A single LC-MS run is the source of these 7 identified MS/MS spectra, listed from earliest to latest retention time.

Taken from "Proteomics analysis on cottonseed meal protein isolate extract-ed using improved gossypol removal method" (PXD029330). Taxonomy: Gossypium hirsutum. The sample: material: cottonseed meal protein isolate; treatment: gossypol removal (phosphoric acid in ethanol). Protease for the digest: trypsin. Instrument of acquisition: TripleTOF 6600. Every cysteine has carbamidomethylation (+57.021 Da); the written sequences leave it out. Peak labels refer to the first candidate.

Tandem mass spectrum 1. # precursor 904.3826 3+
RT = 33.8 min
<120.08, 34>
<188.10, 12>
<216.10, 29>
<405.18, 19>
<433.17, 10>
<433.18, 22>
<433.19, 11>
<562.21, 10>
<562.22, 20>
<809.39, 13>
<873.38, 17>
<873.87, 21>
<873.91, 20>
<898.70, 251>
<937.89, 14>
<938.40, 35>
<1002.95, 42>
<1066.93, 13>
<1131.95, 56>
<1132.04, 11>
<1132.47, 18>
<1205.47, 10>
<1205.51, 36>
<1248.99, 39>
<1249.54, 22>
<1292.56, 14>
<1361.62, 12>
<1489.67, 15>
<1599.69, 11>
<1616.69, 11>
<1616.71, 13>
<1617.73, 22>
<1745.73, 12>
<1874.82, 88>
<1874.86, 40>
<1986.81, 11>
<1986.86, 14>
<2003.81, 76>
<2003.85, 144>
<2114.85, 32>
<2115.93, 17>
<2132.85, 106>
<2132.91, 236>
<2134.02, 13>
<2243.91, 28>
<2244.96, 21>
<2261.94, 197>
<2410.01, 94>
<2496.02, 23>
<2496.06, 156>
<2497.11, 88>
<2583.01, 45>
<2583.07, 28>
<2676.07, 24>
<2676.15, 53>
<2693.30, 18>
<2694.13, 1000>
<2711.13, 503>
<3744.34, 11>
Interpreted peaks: immonium F at 120.08, a2 at 188.10, b2 at 216.10, b4-NH3 at 433.18, b5-NH3 at 562.21, y13^2 at 873.38, y13^2 13C at 873.87, precursor-NH3^3 at 898.70, y16^2 at 1066.93, b10-H2O at 1205.47, y12-NH3 at 1599.69, y12 at 1616.71, y12 13C at 1617.73, y14 at 1874.82, y15-NH3 at 1986.81, y15 at 2003.85, y16-H2O at 2114.85, y16 at 2132.91, y17-H2O at 2243.91, y17 at 2261.94, y19 at 2496.06, y20 at 2583.07, precursor at 2711.13
Proposed sequence: QSSFEEEEEQQQEQEQEEERR (prob. 0.90)

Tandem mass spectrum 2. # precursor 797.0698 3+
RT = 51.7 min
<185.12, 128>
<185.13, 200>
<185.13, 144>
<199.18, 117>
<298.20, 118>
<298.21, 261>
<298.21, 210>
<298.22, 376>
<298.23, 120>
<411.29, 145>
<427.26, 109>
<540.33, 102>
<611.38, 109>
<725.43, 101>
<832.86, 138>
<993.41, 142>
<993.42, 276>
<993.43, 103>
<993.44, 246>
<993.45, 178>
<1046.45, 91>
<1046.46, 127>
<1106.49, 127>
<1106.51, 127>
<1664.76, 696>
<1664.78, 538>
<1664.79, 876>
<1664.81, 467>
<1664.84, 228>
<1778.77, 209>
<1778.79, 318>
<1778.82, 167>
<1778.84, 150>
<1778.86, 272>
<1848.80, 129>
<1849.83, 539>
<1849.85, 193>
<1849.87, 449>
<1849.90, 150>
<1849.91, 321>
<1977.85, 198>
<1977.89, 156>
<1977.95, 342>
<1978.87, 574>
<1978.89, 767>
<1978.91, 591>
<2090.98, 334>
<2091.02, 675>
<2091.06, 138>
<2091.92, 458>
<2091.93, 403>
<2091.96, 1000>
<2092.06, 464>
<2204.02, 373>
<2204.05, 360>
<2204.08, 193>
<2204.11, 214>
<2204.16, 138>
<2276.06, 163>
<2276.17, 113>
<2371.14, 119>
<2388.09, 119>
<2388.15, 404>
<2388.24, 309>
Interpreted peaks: b2 at 185.13, b3 at 298.21, b5 at 540.33, b6 at 611.38, b7 at 725.43, y8 at 993.42, y9 at 1106.51, y14 at 1664.79, y15 at 1778.82, y16 at 1849.87, y17 at 1978.91, y18 at 2091.96
Proposed sequence: IAILEANPNTFVLPHHCDAEK (prob. 0.90)

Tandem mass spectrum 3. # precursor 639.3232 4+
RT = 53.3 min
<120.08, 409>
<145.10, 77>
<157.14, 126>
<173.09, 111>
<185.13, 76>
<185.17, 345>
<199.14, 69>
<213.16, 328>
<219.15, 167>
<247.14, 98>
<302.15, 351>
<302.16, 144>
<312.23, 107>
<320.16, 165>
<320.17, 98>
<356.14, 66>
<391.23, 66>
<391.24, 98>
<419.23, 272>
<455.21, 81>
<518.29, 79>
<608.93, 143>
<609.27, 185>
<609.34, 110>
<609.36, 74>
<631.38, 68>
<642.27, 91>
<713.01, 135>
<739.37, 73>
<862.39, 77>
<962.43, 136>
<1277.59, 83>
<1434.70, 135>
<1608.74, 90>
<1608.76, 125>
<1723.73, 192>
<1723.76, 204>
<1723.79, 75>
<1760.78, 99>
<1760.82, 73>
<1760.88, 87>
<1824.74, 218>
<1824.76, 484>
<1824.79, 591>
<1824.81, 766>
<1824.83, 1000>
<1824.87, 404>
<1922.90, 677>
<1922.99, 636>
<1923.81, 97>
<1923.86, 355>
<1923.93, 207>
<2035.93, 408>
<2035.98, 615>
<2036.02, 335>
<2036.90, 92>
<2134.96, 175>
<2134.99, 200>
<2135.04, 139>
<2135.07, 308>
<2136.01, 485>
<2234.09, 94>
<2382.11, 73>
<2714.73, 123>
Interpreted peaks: immonium F at 120.08, a2 at 145.10, b2 at 173.09, b3-H2O at 302.15, internal VVL at 312.23, b3 at 320.16, a4 at 391.23, b4 at 419.23, b5 at 518.29, y16^3 at 608.93, y16^3 13C at 609.27, y5 at 609.34, b6 at 631.38, y15^2 at 862.39, y17^2 at 962.43, y14 at 1608.74, y15 at 1723.76, y16 at 1824.81, y17 at 1923.86, y19 at 2136.01
Proposed sequence: ATFVVLVTDGNGHVEM[Oxidation]VCPHLSR (prob. 0.90)

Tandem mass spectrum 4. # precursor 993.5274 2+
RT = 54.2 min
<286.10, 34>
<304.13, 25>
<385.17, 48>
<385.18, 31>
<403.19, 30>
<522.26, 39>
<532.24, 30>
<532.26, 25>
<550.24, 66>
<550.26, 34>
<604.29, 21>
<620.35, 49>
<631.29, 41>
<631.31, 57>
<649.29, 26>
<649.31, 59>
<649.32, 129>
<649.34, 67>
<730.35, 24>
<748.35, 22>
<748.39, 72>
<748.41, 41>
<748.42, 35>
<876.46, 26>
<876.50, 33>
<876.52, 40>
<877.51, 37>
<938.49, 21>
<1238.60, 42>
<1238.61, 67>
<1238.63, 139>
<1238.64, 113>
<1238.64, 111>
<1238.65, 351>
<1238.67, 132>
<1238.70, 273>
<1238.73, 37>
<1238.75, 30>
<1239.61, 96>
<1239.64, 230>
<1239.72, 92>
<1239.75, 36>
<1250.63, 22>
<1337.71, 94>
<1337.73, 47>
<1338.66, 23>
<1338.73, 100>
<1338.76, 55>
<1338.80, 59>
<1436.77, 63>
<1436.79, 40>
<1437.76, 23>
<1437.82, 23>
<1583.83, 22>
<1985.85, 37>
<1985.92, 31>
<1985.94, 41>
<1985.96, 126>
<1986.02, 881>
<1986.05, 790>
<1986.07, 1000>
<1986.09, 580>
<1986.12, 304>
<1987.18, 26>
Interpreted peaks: b3-H2O at 286.10, b4-H2O at 385.17, b4 at 403.19, a5 at 522.26, b5-H2O at 532.24, b5 at 550.26, b6-H2O at 631.31, b6 at 649.32, b7 at 748.39, y8 at 876.50, y8 13C at 877.51, y12 at 1238.67, y13 at 1337.73, y14 at 1436.79, precursor at 1986.05
Proposed sequence: SDTVFVVPAGHPFVTVASR (prob. 0.90)

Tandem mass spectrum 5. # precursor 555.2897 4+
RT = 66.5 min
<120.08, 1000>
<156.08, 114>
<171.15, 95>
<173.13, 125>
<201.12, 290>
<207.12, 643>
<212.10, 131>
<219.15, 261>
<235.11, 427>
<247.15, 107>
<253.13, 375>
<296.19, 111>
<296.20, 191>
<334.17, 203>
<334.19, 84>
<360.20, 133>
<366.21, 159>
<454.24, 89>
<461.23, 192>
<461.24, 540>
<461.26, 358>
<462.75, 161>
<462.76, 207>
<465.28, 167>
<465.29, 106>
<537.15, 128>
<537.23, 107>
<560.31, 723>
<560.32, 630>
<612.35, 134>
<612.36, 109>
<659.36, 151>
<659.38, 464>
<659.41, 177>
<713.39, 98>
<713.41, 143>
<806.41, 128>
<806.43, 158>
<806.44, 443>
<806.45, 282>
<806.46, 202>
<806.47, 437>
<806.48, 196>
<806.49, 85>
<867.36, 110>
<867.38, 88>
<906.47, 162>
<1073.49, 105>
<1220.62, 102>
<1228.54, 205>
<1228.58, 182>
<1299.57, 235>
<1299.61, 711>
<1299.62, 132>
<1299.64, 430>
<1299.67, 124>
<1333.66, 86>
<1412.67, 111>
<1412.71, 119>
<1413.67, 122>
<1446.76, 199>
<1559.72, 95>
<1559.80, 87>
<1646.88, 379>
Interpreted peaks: immonium F at 120.08, a2 at 207.12, b2 at 235.11, b3 at 334.17, y3 at 360.20, y4 at 461.24, y5 at 560.31, y6 at 659.38, y7 at 806.45, b11 at 1228.58, b12 at 1299.61, b13 at 1412.71
Proposed sequence: SFVVPNHFDANAIFVVTQGR (prob. 0.90)

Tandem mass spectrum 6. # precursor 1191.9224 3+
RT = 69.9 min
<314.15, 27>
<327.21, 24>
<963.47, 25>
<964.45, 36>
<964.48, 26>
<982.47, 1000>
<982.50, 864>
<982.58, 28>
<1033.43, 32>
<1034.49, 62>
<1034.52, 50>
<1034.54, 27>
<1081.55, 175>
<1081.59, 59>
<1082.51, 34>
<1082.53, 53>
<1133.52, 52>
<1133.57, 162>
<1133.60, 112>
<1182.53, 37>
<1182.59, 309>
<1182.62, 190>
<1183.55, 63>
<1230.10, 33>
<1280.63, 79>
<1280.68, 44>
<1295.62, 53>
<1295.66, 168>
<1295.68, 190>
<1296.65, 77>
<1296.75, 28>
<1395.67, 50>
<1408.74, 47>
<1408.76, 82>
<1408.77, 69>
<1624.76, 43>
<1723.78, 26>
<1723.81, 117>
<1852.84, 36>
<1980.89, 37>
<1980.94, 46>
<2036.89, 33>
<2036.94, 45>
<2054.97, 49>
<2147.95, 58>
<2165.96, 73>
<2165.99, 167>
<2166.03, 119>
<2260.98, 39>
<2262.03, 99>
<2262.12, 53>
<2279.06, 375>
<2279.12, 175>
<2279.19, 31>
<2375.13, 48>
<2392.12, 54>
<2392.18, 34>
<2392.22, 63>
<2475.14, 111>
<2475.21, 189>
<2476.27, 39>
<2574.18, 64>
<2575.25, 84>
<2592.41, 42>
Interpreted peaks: internal QGQ at 314.15, b3 at 327.21, b9 at 963.47, b9 13C at 964.48, y8 at 982.47, b10 at 1034.49, y9 at 1081.55, b11 at 1133.57, y10 at 1182.59, b12 at 1280.63, y11 at 1295.68, b24^2 at 1296.65, b13 at 1395.67, y12 at 1408.77, b15 at 1624.76, b16 at 1723.81, b17 at 1852.84, b18 at 1980.89, b20-H2O at 2147.95, b20 at 2165.99, b21-NH3 at 2262.03, b21 at 2279.06, b22-NH3 at 2375.13, b22 at 2392.18, b23-H2O at 2475.21, b24-NH3 at 2575.25
Proposed sequence: VQVVNHNGDAVFDDNVEQGQLLTVPQNFAFMK (prob. 0.90)

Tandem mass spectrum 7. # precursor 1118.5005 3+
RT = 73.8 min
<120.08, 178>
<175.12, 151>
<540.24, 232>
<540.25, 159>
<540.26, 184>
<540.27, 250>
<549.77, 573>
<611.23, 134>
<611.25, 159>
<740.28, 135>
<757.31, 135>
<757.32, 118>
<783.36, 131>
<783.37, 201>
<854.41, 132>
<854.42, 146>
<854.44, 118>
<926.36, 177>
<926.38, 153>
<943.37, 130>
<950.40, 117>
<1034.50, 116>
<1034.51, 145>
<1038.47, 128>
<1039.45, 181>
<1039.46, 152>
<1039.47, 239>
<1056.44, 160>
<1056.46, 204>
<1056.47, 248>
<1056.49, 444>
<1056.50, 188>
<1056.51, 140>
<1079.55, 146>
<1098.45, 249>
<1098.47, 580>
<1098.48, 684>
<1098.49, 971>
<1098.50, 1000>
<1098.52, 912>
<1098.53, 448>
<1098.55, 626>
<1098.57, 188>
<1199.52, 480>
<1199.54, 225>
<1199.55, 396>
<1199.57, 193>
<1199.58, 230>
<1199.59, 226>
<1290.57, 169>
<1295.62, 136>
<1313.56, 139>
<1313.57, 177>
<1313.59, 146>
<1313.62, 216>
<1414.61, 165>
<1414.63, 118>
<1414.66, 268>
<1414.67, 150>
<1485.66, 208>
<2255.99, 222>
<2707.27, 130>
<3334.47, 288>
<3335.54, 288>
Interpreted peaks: immonium F at 120.08, y1 at 175.12, y4 at 540.26, y10^2 at 549.77, b7-NH3 at 611.25, b8-NH3 at 740.28, b8 at 757.31, y7 at 783.37, y8 at 854.42, b9-NH3 at 926.36, b9 at 943.37, y18-NH3^2 at 950.40, y10-CH4SO at 1034.50, b10-H2O at 1038.47, b10-NH3 at 1039.45, b10 at 1056.47, y10 at 1098.50, y11 at 1199.55, b12 at 1290.57, y12 at 1313.59, y13 at 1414.66, y14 at 1485.66, b21 at 2255.99
Proposed sequence: QAGNEGAEWISFFTNSEATNTPM[Oxidation]AGSVSFMR (prob. 0.90)